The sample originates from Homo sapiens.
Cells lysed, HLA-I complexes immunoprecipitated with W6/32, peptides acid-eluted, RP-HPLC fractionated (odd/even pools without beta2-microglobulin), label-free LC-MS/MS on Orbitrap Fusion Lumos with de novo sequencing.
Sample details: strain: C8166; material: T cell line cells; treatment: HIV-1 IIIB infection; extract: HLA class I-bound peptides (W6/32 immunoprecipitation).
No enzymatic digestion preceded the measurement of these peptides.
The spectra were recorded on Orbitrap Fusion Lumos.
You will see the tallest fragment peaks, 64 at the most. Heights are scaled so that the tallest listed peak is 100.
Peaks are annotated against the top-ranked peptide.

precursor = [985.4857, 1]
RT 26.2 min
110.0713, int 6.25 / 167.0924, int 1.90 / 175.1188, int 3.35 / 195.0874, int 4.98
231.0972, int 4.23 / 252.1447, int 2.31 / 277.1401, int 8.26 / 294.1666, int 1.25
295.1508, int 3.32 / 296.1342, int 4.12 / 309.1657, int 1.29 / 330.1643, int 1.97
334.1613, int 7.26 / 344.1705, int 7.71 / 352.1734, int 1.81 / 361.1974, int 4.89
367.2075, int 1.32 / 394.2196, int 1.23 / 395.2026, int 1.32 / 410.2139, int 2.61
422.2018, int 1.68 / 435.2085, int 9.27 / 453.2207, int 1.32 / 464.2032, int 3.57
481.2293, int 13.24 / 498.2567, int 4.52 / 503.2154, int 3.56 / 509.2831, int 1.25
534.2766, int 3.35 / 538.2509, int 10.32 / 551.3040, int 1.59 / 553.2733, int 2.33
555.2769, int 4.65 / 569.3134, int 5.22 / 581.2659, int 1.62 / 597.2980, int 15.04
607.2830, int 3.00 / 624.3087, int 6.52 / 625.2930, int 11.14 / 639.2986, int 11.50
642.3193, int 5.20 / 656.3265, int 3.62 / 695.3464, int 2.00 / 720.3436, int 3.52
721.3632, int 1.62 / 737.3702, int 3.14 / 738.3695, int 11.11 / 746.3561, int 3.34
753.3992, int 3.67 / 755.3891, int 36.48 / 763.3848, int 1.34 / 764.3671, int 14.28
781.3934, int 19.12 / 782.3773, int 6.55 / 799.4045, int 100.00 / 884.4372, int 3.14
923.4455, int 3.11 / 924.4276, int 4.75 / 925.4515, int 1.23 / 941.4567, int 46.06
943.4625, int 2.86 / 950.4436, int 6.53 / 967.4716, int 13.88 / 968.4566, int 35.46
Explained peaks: y2 +RW at 361.20; y3 +H at 498.26; y4 +G at 555.28; y5 +T at 656.33; y6 +V at 755.39; y7 +E at 884.44; b2 +TE at 231.10; b3 +V at 330.16; b6 +TGH at 625.29; b7 +R at 781.39; y4-NH3 at 538.25; y5-NH3 at 639.30; y6-NH3 at 738.37; b6-H2O at 607.28; b7-H2O at 763.38; b7-NH3 at 764.37; a6 at 597.30; a7 at 753.40; precursor-H2O at 967.47; precursor-NH3 at 968.46; internal TGH at 296.13; internal VTGH at 395.20; imm H at 110.07
Proposed peptide: TEVTGHRW
Certainty: 0.99
Mods: none; Calculated mass: 984.4777 Da; Share of listed intensity explained: 43%; Backbone bonds with an ion: 7 of 7; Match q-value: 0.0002; Protein: Basigin (BSG, P35613); Protein positions: 164-171